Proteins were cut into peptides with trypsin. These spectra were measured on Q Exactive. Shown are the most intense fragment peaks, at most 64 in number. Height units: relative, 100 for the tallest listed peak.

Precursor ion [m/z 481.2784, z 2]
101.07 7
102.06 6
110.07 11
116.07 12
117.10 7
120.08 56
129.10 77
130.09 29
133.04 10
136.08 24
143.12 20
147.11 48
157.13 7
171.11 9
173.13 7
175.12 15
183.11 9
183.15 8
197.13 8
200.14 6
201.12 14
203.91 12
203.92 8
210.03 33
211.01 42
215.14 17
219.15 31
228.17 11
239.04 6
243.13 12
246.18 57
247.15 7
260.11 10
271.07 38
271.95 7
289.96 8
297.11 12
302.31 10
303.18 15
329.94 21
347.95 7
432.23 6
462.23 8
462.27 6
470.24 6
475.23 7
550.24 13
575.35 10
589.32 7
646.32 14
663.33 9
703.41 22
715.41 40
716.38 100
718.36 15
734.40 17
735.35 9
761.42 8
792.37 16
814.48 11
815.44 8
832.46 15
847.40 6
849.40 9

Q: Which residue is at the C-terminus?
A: Lysine, i.e. K.

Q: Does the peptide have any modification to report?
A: None.

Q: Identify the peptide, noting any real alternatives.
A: FVTRPDVK (95%)

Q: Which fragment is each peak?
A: 716.38 = b6; 129.10 = y1-H2O; 246.18 = y2; 120.08 = imm(F); 147.11 = y1; 715.41 = y6; 219.15 = a2; 130.09 = y1-NH3; 228.17 = y2-H2O; 814.48 = y7; 815.44 = b7; 247.15 = b2; 470.24 = int TRPD

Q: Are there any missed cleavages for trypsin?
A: There are none.

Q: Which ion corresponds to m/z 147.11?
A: You are looking at y1 at m/z 147.11, which corresponds to the last residue (K), charge 1+.

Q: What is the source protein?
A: Tubulin-specific chaperone D (TBCD, Q28205), residues 221 to 228.

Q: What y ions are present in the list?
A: y1, y2, y6 and y7.